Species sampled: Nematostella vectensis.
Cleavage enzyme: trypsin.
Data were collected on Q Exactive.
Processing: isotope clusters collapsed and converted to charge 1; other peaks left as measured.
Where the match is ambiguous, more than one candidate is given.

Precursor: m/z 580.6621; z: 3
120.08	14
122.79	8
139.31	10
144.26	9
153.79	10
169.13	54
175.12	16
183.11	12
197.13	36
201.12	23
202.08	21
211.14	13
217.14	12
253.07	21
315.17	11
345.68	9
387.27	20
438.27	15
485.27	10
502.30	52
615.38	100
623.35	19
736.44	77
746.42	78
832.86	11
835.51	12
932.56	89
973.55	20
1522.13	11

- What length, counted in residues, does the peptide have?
  It contains 15 residues.

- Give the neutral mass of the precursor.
  1738.964 Da, from (m/z − 1.00728) × 3.

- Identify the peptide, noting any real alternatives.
  SNLEPLLNLMLDIVR (prob. 0.99)

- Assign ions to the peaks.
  {"615.38": "y5", "746.42": "y6", "502.30": "y4", "202.08": "b2", "387.27": "y3", "973.55": "y8", "175.12": "y1", "438.27": "internal PLLN", "211.14": "internal PL", "315.17": "b3", "485.27": "y4-NH3"}

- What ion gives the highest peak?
  The ion at m/z 615.38 is y5, corresponding to the last 5 residues (LDIVR), charge 1+.

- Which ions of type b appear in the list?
  b2 and b3.

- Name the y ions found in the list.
  y1, y3, y4, y5, y6 and y8.

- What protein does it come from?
  Importin-5 (NEMVEDRAFT_v1g235624, A7SKV7), residues 237 to 251.